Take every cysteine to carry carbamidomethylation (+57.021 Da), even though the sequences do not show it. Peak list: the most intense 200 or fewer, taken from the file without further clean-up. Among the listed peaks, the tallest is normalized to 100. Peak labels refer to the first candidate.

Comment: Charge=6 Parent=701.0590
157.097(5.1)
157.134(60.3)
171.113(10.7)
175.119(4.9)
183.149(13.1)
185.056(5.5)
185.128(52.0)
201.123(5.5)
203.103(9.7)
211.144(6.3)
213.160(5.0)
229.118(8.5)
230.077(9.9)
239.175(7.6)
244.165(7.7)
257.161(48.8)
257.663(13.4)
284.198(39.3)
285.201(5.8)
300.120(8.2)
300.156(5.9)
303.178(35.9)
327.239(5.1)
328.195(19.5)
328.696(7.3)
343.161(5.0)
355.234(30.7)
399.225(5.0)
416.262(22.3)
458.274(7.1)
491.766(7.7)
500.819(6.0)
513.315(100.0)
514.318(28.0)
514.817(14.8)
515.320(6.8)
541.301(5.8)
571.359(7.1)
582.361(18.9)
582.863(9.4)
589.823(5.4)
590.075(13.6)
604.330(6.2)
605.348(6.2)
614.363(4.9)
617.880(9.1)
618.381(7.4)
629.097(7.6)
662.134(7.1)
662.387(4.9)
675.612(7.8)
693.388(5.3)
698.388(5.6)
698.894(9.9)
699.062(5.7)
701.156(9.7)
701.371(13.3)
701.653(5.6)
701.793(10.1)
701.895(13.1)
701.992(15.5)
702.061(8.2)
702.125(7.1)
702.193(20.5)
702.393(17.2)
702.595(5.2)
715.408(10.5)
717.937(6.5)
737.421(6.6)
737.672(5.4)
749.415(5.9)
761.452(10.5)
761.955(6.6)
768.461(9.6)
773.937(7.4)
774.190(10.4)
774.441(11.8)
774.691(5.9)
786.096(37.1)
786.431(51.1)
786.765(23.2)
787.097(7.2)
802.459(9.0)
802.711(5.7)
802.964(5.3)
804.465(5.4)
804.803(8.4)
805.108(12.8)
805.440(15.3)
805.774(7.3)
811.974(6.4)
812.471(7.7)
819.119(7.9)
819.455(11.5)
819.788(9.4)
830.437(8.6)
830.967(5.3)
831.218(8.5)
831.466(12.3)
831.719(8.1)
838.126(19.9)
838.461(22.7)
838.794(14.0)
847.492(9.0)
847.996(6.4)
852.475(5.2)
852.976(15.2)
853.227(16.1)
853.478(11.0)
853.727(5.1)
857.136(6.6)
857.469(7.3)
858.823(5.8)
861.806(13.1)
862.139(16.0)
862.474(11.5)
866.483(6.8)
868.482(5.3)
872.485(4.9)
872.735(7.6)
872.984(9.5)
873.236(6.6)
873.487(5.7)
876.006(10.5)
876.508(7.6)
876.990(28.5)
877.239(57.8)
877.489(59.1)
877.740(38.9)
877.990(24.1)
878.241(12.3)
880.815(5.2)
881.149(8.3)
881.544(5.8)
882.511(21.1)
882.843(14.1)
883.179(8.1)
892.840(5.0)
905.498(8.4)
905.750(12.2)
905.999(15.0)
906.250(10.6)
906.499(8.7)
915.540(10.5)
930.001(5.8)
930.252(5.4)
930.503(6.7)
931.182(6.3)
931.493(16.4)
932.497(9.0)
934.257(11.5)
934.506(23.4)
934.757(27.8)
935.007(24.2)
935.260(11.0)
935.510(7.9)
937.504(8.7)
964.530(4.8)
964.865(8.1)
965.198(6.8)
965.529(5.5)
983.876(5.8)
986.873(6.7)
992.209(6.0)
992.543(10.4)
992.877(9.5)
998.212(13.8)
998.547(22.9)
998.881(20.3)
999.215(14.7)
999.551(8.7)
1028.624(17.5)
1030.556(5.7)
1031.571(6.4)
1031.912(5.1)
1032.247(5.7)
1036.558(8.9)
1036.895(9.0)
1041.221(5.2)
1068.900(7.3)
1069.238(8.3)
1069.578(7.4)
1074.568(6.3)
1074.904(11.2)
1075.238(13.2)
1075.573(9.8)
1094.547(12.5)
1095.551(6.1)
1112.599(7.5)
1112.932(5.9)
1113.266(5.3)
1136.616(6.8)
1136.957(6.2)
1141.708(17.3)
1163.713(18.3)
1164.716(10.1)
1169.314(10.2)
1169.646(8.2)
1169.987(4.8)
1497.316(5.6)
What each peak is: 175.119 = y1 +R, 303.178 = y3 +AG, 416.262 = y4 +I, 513.315 = y5 +P, 257.161 = y5^2, 614.363 = y6 +T, 715.408 = y7 +T, 830.437 = y8 +D, 931.493 = y9 +T, 1094.547 = y10 +Y, 185.128 = b2 +AI, 284.198 = b3 +V, 355.234 = b4 +A, 698.388 = y7-NH3, 157.134 = a2, 327.239 = a4, 300.120 = int PSD, 300.156 = int AID, 343.161 = int IDN, 399.225 = int VAID, 257.663 = y5^2 isotope, 285.201 = b3 isotope, 514.318 = y5 isotope, 515.320 = y5 2nd isotope, 932.497 = y9 isotope, 1095.551 = y10 isotope
Match: AIVAIDNPSDIFVISSRPIGQRAVLKFAKYTDTTPIAGR
Confidence in the match: probable
Other contenders: nothing close
Molecular formula: C190H310N52O55
Monoisotopic mass: 4200.3059 Da
Precursor mass error: +1.1 ppm
Share of listed intensity explained: 23%
Cleavages seen: 12 of 38
Stretches of unproven order: A1-I2, I5-K29, A37-G38

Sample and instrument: The sample analysed here came from Drosophila melanogaster. Experimental condition: material: ovary; genotype: transgenic Zucchini-TurboID; treatment: bait: Zucchini-TurboID; extract: streptavidin-enriched biotinylated peptides. Peptides were produced with trypsin as the protease. Data were collected with HCD fragmentation on Orbitrap Eclipse.